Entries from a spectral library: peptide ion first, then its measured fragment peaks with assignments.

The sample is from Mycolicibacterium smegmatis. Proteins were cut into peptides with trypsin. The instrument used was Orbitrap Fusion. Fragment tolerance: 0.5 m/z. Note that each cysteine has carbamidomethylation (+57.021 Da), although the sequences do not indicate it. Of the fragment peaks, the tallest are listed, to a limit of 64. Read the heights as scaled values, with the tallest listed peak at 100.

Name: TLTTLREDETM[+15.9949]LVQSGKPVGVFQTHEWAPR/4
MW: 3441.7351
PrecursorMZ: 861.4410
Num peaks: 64
129.1 55
175.2 42 y1
185.2 50
186.2 18
187.1 91 a2
201.1 19
213.2 26
215.2 31 b2
216.1 24
228.2 20
254.1 17 y2-H2O
272.2 26 y2
273.1 22
325.2 18 y3-H2O
343.2 24 y3
353.2 17
398.4 30 y6++
432.2 17
529.3 48 y4
530.3 19
538.5 19
572.0 33
580.6 18
586.5 17 y9++
636.4 63
645.4 75
654.4 24 b11++
655.5 26
658.3 30 y5
664.6 38 y11++
713.5 17
714.5 33
719.4 17
753.9 31
761.3 24
762.6 100 y13++
763.5 35
795.5 47 y6
826.5 18 y14++
841.2 22
845.8 70
846.6 23
857.3 19 prec-H2O++++
896.5 27 y7
898.7 53 y16++
899.5 23
930.6 18 b8
948.2 16
953.8 36
954.6 68
962.8 54 y17++
963.5 19
1012.3 45 y18++
1024.5 22 y8
1056.1 24
1059.5 23 b9
1077.0 21 y28+++
1077.7 20
1160.6 19 b10
1171.5 20 y9
1172.7 26
1307.7 23 b11
1308.6 21 b11 13C
1328.7 17
Est. probability: 99%